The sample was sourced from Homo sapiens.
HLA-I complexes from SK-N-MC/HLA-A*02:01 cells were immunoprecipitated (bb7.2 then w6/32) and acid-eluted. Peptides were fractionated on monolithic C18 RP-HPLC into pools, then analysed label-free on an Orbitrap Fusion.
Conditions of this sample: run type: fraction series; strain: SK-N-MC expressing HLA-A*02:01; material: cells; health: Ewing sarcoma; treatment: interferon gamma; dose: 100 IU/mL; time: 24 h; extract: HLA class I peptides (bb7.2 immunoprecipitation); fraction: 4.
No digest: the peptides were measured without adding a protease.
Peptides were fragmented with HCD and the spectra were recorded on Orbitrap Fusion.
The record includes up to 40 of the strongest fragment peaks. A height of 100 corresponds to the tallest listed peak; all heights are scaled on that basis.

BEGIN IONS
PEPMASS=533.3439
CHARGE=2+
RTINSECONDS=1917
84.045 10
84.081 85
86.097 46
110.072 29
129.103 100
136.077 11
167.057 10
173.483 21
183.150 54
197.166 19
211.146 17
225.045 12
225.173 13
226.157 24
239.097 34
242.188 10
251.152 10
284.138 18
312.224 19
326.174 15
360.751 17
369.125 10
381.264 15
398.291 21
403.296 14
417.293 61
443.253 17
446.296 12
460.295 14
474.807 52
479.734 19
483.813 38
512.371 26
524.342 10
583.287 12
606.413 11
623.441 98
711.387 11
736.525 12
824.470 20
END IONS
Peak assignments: 443.253 = y4 | 398.291 = b3 | 623.441 = b5 | 312.224 = b5^2 | 360.751 = b6^2 | 417.293 = b7^2 | 474.807 = b8^2 | 381.264 = b3-NH3 | 606.413 = b5-NH3 | 524.342 = parent-H2O^2 | 326.174 = int PID | 84.081 = imm(K-NH3) | 86.097 = imm(L/I)
Leading candidate: RLKPKPIDV
Match probability: 99%
Modified residues: none
Chemical formula: C49H88N14O12
Calculated mass: 1064.6706 Da
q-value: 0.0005
From protein: Actin-related protein 3 (ACTR3, P61158)
Location: 357-365
Protein's organism: Homo sapiens
Observed mass: 1064.673 Da
Stretches of unproven order: R1-K3, P4-K5
Another precursor seems to contribute: KLLKADLHGA [z=2] - 242.188 = b2 | 284.138 = y3 | 583.287 = y6 | 711.387 = y7 | 824.470 = y8